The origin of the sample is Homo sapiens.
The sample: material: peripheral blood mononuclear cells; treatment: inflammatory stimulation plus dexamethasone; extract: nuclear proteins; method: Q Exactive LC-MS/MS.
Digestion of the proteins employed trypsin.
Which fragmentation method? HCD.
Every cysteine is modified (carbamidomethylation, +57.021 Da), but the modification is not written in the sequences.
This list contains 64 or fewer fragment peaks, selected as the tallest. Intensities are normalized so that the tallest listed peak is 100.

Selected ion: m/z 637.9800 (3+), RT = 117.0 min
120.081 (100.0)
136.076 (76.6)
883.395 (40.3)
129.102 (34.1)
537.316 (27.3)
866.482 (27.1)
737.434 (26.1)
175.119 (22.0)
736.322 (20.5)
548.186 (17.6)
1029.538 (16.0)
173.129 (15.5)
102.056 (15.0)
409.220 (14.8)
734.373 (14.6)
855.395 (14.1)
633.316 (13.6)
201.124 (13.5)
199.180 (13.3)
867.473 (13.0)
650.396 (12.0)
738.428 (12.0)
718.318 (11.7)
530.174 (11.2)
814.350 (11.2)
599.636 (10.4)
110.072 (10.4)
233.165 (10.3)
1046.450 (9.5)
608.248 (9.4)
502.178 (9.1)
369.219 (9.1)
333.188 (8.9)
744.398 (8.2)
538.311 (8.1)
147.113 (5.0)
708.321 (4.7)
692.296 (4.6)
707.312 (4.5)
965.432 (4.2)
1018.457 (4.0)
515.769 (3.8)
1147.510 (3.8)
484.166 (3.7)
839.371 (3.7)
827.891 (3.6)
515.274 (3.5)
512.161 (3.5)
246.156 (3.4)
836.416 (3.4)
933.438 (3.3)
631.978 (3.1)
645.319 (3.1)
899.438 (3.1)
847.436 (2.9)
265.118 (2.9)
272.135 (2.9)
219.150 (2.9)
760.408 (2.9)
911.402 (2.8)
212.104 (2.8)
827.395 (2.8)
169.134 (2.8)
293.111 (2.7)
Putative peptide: DREFSTFYESLKYAR
Reliability: 0.99
Modifications: none; Chemical formula: C87H126N22O27; Share of listed intensity explained: 63%; Bond coverage: 11 of 14; Measured neutral mass: 1910.918 Da
Peaks accounted for:
102.056  immonium E
120.081  immonium F
136.076  immonium Y
173.129  int SL-CO
175.119  y1
201.124  int SL
246.156  y2
272.135  b2
369.219  y6(2+)
409.220  y3
515.274  y8(2+)
537.316  y4
599.636  y14(3+)
631.978  parent-H2O(3+)
650.396  y5
718.318  b6-H2O
736.322  b6
737.434  y6
855.395  a7
866.482  y7
883.395  b7
1029.538  y8
1046.450  b8